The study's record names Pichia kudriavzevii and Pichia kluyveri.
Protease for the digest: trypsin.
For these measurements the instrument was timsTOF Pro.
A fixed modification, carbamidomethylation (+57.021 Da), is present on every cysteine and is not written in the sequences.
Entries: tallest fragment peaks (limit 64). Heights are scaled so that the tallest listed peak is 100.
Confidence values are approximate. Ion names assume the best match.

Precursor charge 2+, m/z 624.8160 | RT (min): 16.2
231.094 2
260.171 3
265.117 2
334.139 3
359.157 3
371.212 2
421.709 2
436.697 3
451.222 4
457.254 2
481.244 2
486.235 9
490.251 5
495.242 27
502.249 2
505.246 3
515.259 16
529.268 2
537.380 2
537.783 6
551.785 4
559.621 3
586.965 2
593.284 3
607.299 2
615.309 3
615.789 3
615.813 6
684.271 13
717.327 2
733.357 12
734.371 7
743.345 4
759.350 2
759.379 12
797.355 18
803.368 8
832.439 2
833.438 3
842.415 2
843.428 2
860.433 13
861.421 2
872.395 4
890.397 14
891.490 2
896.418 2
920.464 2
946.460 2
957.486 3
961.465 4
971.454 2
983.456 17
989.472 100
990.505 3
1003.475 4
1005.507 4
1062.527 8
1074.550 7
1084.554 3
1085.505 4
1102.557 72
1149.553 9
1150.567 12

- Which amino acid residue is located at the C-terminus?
  The residue is glutamine (Q).

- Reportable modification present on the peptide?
  No, there is none to report.

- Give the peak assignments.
  b9	989.472
b10	1102.557
b9^2	495.242
b5	515.259
b8	860.433
b7	759.379
y10 13C	1150.567
y10	1149.553
b9-18^2	486.235
y9	1062.527
y6	734.371
parent-18^2	615.813
y4	490.251
y8	1005.507
b10^2	551.785
b10-18	1084.554
b4	359.157
b8-18^2	421.709
b9-18	971.454
a8	832.439
b8-18	842.415

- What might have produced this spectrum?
  VSGDRPFTEIQ
Confidence in the match: 0.99

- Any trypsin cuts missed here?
  Zero missed sites.

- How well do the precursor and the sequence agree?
  The deviation from the calculated m/z of 624.8146 is +2.3 ppm.